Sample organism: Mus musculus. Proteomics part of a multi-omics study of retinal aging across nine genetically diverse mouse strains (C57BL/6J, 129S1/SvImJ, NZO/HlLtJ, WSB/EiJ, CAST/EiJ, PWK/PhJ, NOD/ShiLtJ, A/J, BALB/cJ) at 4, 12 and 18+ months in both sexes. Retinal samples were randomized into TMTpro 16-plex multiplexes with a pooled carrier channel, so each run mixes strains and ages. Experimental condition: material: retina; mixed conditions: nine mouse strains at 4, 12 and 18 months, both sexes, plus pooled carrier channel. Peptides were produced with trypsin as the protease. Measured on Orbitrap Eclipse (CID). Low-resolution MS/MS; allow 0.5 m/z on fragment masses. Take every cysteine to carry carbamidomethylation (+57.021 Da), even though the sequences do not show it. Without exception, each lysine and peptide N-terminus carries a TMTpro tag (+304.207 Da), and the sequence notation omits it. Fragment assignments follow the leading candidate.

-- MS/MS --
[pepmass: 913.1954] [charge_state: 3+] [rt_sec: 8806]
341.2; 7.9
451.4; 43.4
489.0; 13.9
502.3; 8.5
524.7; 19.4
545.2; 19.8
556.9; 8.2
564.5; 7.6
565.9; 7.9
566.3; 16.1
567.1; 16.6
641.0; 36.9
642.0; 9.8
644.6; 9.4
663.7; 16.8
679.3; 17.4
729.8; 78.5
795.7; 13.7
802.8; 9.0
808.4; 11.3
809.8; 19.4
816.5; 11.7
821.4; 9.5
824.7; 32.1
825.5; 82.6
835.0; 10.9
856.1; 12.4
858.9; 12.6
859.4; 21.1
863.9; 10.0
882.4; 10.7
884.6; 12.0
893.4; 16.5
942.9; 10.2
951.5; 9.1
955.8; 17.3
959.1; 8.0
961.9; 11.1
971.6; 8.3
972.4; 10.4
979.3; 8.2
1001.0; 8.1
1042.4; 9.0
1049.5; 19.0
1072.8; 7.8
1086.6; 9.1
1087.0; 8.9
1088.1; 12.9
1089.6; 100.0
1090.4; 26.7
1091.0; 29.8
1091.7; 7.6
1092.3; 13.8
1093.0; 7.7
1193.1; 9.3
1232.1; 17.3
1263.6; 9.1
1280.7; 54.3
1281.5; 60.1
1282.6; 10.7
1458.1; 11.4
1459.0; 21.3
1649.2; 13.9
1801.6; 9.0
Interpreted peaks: y1 (451.4); y2 (566.3); y8 2+ (641.0); b9 2+ (644.6); y3 (679.3); b11 2+ (729.8); y4 (808.4); y12 2+ (824.7); y5 (971.6); b7-NH3 (1072.8); b17 2+ (1086.6); b7 (1089.6); b7 isotope (1090.4); y8-NH3 (1263.6); y8 (1280.7)
Ranked matches: {"AIMELNLPTGIPIVYELDK": "90%"}
Theoretical neutral mass: 2736.5633 Da
Precursor mass error: +0.4 ppm
Share of listed intensity explained: 39%
Cleavages seen: 8 of 18
From protein: Phosphoglycerate mutase 1 (Pgam1, Q9DBJ1)
Position in protein: 204-222
Measured neutral mass: 2736.564 Da